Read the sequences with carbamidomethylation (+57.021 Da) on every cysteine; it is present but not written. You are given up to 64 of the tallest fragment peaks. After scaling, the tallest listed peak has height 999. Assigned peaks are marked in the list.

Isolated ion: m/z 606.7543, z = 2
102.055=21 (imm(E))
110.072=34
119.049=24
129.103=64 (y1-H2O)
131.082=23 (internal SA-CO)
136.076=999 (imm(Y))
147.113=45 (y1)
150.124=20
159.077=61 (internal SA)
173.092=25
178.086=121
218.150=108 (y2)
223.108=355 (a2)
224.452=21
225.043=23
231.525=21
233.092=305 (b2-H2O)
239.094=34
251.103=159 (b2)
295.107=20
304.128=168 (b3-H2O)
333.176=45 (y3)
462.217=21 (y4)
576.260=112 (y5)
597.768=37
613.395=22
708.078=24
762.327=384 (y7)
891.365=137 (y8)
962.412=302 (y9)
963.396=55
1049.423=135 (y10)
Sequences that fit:
* YSAEGENEDAK [99%]
Modifications: none
Elemental formula: C49H73N13O23
Calculated monoisotopic mass: 1211.4942 Da
Share of listed intensity explained: 88%
Bond coverage: 9 of 10
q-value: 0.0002
Neutral mass: 1211.494 Da
Residues the ladder does not order: G5-E6

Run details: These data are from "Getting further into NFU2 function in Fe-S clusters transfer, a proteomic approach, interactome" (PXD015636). In terms of species, the sample is from Arabidopsis thaliana. Recorded for this sample: material: aerial tissues of seedlings; time: 2 weeks old; extract: anti-GFP co-immunoprecipitation after formaldehyde crosslinking. Digest: trypsin. The mass spectrometer was Q Exactive. Multiply charged fragments may be listed at their singly charged m/z, since the data were charge-deconvoluted.